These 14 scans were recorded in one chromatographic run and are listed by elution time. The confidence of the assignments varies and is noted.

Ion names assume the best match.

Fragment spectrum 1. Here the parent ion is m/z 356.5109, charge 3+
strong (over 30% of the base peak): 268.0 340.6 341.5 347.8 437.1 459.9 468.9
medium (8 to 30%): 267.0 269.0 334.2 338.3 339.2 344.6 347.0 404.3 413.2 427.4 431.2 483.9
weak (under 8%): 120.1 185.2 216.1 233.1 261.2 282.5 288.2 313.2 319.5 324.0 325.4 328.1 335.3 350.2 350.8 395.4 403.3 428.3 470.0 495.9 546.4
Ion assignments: y3 (431.2) | y4 (546.4) | y6(2+) (404.3) | y7(2+) (468.9) | b2 (261.2) | y3-18 (413.2) | y5-18(2+) (338.3) | a2 (233.1) | a3 or y5(2+) (347.0) | immonium F (120.1)
Proposed peptides:
#1 MENFDK(cam)VK | medium, 65%
#2 MENFDKVK(cam) | very low, 5%
These differ only in where the modification sits.

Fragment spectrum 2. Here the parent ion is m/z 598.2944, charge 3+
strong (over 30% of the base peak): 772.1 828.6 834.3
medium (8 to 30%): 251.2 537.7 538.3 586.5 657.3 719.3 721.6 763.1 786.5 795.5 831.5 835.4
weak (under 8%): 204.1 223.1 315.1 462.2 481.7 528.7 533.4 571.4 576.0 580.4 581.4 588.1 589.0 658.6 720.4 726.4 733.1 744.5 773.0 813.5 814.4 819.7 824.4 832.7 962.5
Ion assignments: y2 (204.1) | y5 (533.4) | y7 (719.3) | y8 (834.3) | y9 (962.5) | y14(2+) (721.6) | y15(2+) (772.1) | y16(2+) (828.6) | b2 (251.2) | b6 (657.3) | b7 (744.5) | b8 (831.5) | b10(2+) (537.7) | b15(2+) (795.5) | y15-18(2+) (763.1) | b7-18 (726.4) | b8-18 (813.5) | b15-18(2+) (786.5) | a2 (223.1) | y7 iso1 (720.4) | b8-18 iso1 (814.4) | y8 iso1 (835.4)
Proposed peptides:
#1 HLTGTFSSKN(deam)GETVEGK | high, 98%
Elemental formula: C76H121N21O29
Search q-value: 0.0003
Organism: Staphylococcus aureus

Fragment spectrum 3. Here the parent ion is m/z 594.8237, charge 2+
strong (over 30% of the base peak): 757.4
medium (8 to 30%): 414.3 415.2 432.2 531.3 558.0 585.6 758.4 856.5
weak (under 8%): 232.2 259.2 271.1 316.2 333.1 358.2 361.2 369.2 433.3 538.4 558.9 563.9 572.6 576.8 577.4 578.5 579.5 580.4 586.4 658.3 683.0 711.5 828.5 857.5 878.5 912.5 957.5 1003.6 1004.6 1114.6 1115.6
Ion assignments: y2 (232.2) | y3 (361.2) | y5 (531.3) | y7 (757.4) | y8 (856.5) | y9 (1003.6) | b2 (333.1) | b3 (432.2) | b5 (658.3) | b7 (828.5) | b8 (957.5) | b2-17 (316.2) | b3-18 (414.3) | parent-18(2+) (585.6) | b3 iso1 (433.3) | y7 iso1 (758.4) | y8 iso1 (857.5) | y9 iso1 (1004.6)
Proposed peptides:
#1 (cam)-KFVPEGIEGR | low, 55%
#2 K(cam)FVPEGIEGR | very low, 30%
These differ only in where the modification sits.
Organism: Staphylococcus aureus

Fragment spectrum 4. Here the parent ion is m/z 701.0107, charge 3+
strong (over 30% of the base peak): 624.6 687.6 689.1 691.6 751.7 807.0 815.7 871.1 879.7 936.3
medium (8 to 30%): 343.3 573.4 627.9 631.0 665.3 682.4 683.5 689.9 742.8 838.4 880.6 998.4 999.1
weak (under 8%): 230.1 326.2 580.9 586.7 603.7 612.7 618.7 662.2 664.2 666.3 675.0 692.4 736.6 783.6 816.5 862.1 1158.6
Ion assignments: y10(2+) (573.4) | y11(2+) (631.0) | y12(2+) (687.6) | y13(2+) (751.7) | y14(2+) (815.7) | y15(2+) (879.7) | y15(3+) (586.7) | y16(2+) (936.3) | y16(3+) (624.6) | b2 (230.1) | b3 (343.3) | b3-17 (326.2) | y13-18(2+) or y13-17(2+) (742.8)
Proposed peptides:
#1 DNLQQQLDANEQKIEEGK via the M+1 peak | medium, 75%

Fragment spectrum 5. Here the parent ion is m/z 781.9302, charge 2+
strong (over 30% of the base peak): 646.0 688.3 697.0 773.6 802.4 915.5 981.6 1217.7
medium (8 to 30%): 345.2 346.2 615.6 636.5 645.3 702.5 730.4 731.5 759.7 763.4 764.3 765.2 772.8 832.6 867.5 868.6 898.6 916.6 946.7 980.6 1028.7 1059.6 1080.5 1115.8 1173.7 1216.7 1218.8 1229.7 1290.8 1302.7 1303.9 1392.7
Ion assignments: y5 (688.3) | y6 (802.4) | y7 (915.5) | y8 (1028.7) | y9 (1115.8) | y10 (1229.7) | y10(2+) (615.6) | y11 (1392.7) | y11(2+) (697.0) | b10 (1173.7) | b11 (1302.7) | parent-18(2+) (772.8) | y7 iso1 (916.6)
Proposed peptides:
#1 AVYNSILNK(cam)LENK | medium, 70%
#2 AVYNSILNKLE(cam)NK | very low, 5%
These differ only in where the modification sits.

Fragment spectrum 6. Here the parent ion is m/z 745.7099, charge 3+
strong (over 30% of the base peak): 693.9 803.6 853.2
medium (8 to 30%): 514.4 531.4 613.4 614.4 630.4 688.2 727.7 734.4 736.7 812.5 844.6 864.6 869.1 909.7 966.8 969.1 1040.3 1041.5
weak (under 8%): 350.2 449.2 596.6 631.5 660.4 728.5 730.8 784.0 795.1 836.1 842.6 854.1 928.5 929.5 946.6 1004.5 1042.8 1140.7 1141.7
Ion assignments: y7 (864.6) | y11(2+) (596.6) | y13(2+) (660.4) | y16(2+) (803.6) | y17(2+) (853.2) | y18(2+) (909.7) | y19(2+) (966.8) | y20(2+) (1040.3) | y20(3+) (693.9) | b5 (531.4) | b6 (630.4) | b6-17 (613.4)
Proposed peptides:
#1 GVFNLVNGDGAGVGNPLSEH(cam)PK | very low, 30%
#2 GVFNLVNGDGAGVGNPLSE(cam)HPK | very low, 10%
These differ only in where the modification sits.

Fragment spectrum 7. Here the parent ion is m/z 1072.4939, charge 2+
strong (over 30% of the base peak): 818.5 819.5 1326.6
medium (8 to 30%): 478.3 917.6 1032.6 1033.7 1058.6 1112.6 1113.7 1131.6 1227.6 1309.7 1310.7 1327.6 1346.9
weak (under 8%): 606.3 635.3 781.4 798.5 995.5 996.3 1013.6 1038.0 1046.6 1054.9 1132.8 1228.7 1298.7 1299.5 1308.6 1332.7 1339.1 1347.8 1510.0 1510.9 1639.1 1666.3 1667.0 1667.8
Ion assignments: y4 (478.3) | y5 (606.3) | y7 (818.5) | y8 (917.6) | y9 (1032.6) | y10 (1131.6) | y12 (1346.9) | b5 (635.3) | b6 (798.5) | b8 (1013.6) | b9 (1112.6) | b10 (1227.6) | b11 (1326.6) | b14 (1667.0) | b6-17 (781.4) | b8-18 (995.5) | b11-18 (1308.6) | b11-17 (1309.7) | a11 (1298.7) | y7 iso1 (819.5) | y9 iso1 (1033.7) | y10 iso1 (1132.8) | b10 iso1 (1228.7) | b11-17 iso1 (1310.7) | b11 iso1 (1327.6) | y12 iso1 (1347.8) | b14 iso1 (1667.8)
Proposed peptides:
#1 (cam)-GYDIEYSQVDVPDQPSFK | medium, 65%

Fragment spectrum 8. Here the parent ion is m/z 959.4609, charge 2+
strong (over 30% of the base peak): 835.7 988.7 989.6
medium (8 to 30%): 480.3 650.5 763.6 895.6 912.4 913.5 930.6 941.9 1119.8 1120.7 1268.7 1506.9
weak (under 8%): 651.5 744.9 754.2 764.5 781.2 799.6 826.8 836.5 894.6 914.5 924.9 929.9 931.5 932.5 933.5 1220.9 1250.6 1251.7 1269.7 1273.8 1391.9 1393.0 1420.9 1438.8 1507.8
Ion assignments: y4 (480.3) | y6 (650.5) | y7 (763.6) | y9 (988.7) | y10 (1119.8) | y11 (1220.9) | y13 (1391.9) | y14 (1506.9) | y14(2+) (754.2) | y15(2+) (835.7) | b7 (799.6) | b8 (930.6) | b11 (1268.7) | b13 (1438.8) | y14-18(2+) (744.9) | b8-18 (912.4) | b8-17 (913.5) | b11-18 (1250.6) | b11-17 (1251.7) | b13-18 (1420.9) | y6 iso1 (651.5) | y7 iso1 (764.5) | b8-17 iso1 (914.5) | b8 iso1 (931.5) | y9 iso1 (989.6) | y10 iso1 (1120.7) | b11 iso1 (1269.7) | y13 iso1 (1393.0) | y14 iso1 (1507.8)
Proposed peptides:
#1 TFYN(deam)GNTMPQIGLGTFR | fairly high, 90%
#2 TFYNGN(deam)TMPQIGLGTFR | very low, 10%
These differ only in where the modification sits.
Elemental formula: C86H128N22O26S
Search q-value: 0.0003
Organism: Staphylococcus aureus

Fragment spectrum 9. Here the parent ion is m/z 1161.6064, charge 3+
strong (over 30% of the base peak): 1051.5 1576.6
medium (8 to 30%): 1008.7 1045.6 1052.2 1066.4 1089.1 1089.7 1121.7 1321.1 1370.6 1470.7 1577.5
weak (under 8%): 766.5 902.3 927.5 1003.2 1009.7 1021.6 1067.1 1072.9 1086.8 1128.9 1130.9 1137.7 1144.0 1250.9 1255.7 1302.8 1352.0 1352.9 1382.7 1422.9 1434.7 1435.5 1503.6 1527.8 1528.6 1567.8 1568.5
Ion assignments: y7 (766.5) | y9 (1008.7) | y10 (1121.7) | y11 (1250.9) | y13 (1422.9) | y22(2+) (1130.9) | y24(2+) (1255.7) | y25(2+) (1321.1) | y26(2+) (1370.6) | y27(2+) (1435.5) | y28(2+) (1470.7) | y29(2+) (1527.8) | y30(2+) (1576.6) | y30(3+) (1051.5) | y31(3+) (1089.1) | b10 (1086.8) | b25(2+) (1302.8) | y30-18(3+) or y30-17(3+) (1045.6) | b21(2+) or y21(2+) (1066.4) | y9 iso1 (1009.7)
Proposed peptides:
#1 FALPNAEVMIHQPLGGAQGQ(deam)ATEIEIAANHILK | very low, 35%
#2 FALPNAEVMIHQ(deam)PLGGAQGQATEIEIAANHILK | very low, 30%
#3 FALPNAEVMIHQPLGGAQ(deam)GQATEIEIAANHILK | very low, 25%
These differ only in where the modification sits.
Organism: Staphylococcus aureus

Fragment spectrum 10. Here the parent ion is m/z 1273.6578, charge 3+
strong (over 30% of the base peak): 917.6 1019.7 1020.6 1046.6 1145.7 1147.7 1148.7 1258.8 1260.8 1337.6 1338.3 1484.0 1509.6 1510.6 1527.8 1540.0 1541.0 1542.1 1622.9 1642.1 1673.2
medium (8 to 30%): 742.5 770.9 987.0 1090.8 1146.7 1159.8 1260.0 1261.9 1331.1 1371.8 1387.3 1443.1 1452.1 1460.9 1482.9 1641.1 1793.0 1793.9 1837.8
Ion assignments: y8 (917.6) | y10 (1145.7) | y11 (1258.8) | y12 (1371.8) | y14 (1540.0) | y14(2+) (770.9) | y15 (1641.1) | y24(2+) (1331.1) | b10 (1159.8) | b15 (1793.0) | b24(2+) (1337.6) | b26(2+) (1452.1) | y9 or b9 (1046.6) | y25(2+) or b25(2+) (1387.3) | y11 iso1 (1260.0) | y14 iso1 (1541.0) | y15 iso1 (1642.1) | b15 iso1 (1793.9)
Proposed peptides:
#1 EYAIVNLDQLNKFEDGTEVTPALLVESGVVK(cam)NEK | very low, 25%
#2 EYAIVNLDQLNKFEDGTEVTPALLVESGVVKNE(cam)K | very low, 10%
These differ only in where the modification sits.

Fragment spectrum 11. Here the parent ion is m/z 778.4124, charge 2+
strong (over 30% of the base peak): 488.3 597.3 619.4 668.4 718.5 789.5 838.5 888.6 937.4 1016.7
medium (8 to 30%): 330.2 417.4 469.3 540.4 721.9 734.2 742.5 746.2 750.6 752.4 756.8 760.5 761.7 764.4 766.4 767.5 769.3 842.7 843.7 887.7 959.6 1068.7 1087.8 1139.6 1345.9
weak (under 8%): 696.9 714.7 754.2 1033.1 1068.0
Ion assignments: y3 (417.4) | y4 (488.3) | y5 (619.4) | y6 (718.5) | y7 (789.5) | y8 (888.6) | y9 (959.6) | y10 (1016.7) | y11 (1087.8) | y13 (1345.9) | b4 (469.3) | b5 (540.4) | b6 (597.3) | b7 (668.4) | b8 (767.5) | b9 (838.5) | b10 (937.4) | b11 (1068.7) | b12 (1139.6)
Proposed peptides:
#1 (+26)-IAEEAGAVAVMALER | fairly high, 85%
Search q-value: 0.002
Organism: Staphylococcus aureus

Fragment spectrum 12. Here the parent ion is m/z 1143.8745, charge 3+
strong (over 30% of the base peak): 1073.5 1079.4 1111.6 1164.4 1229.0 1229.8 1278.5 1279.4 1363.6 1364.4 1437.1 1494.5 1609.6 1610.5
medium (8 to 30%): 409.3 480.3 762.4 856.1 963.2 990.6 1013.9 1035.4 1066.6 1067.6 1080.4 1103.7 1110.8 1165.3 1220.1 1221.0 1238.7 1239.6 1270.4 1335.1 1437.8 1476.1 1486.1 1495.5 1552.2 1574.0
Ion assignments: y3 (409.3) | y4 (480.3) | y9 (1067.6) | y11 (1239.6) | y18(2+) (1013.9) | y19(2+) (1079.4) | y21(2+) (1164.4) | y22(2+) (1229.0) | y23(2+) (1278.5) | y24(2+) (1335.1) | y25(2+) (1363.6) | y26(2+) (1437.1) | y27(2+) (1494.5) | y28(2+) (1552.2) | y28(3+) (1035.4) | y29(2+) (1609.6) | y29(3+) (1073.5) | b27(2+) (1476.1) | y22-18(2+) (1220.1)
Proposed peptides:
#1 VLNDDFGLVEGLMTTIHAYTGDQN(deam)TQDAPHR | low, 40%
#2 VLNDDFGLVEGLMTTIHAYTGDQ(deam)NTQDAPHR | very low, 25%
#3 VLNDDFGLVEGLMTTIHAYTGDQNTQ(deam)DAPHR | very low, 25%
These differ only in where the modification sits.

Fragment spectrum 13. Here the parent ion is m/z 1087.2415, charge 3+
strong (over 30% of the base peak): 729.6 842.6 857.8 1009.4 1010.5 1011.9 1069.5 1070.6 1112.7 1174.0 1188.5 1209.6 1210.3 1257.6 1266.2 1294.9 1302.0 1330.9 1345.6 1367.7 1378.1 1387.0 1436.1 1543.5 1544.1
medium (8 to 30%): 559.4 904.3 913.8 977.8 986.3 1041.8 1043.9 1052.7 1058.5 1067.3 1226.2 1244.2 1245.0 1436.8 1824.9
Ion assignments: y5 (559.4) | y7 (729.6) | y8 (842.6) | y9 (913.8) | y10 (1041.8) | y11 (1112.7) | y14 (1436.1) | b16 (1824.9) | b21(2+) (1174.0) | b22(2+) (1209.6) | b23(2+) (1266.2) | b24(2+) (1294.9) | b26(2+) (1387.0) | b29(2+) (1543.5) | b16-18(2+) (904.3)
Proposed peptides:
#1 (cam)-YDATWADLPTKFEAGTPLIAQAIGLAEAIR | very low, 25%
#2 YDATWADLPTK(cam)FEAGTPLIAQAIGLAEAIR | very low, 5%
These differ only in where the modification sits.

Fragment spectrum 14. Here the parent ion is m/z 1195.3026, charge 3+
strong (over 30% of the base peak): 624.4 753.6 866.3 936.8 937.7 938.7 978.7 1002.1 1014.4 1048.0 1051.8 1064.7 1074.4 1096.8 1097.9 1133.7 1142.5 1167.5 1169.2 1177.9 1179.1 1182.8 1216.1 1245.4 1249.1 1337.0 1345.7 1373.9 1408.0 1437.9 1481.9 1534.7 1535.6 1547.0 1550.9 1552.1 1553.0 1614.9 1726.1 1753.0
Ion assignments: y22(2+) (1169.2) | b19(2+) (1074.4)
Proposed peptides:
#1 WIAWFATGVNTLPLDYIADHGILLTN(deam)GKGVQAK | very low, 35%
#2 FGEPSQEAQEIYNIVLEAETSAIQAIKPGIPLK | very low, 15%

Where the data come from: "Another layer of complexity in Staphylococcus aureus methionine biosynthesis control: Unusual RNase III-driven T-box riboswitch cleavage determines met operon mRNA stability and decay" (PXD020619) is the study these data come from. The sample analysed here came from Staphylococcus aureus subsp. aureus str. Newman. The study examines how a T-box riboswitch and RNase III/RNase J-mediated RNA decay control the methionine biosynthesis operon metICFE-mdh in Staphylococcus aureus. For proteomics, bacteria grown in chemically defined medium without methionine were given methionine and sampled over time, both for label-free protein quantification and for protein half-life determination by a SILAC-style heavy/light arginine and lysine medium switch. Conditions of this sample: strain: Newman; material: cells; medium: chemically defined medium without methionine; treatment: methionine addition after methionine deprivation; dose: 10 mM methionine; time: 240 min after methionine addition; method: Orbitrap Elite, label-free. Protein cleavage by trypsin. Spectra were acquired by CID fragmentation. Fragment m/z values are accurate only to about 0.5.